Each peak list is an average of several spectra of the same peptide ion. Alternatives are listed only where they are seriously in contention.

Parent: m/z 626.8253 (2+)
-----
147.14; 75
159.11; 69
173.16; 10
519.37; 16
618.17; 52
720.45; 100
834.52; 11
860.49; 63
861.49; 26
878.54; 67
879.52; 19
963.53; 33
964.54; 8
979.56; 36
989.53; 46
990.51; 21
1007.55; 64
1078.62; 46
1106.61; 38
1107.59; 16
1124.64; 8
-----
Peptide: RYAGASNWTVK
Estimated probability: 90%
PTMs: none
Molecular formula: C56H85N17O16
Residues whose order the peaks leave open: R1-A5, S6-N7, W8-T9
What each peak is: y1 (147.14); immonium W (159.11); b5 (519.37); p-H2O^2 (618.17); b7 (720.45); b9-H2O (989.53); b9 (1007.55); b10 (1106.61); b10 iso1 (1107.59)

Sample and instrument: The specimen is from Zea mays. Method used for fragmentation: HCD. Expect fragment mass errors of up to 0.5 m/z.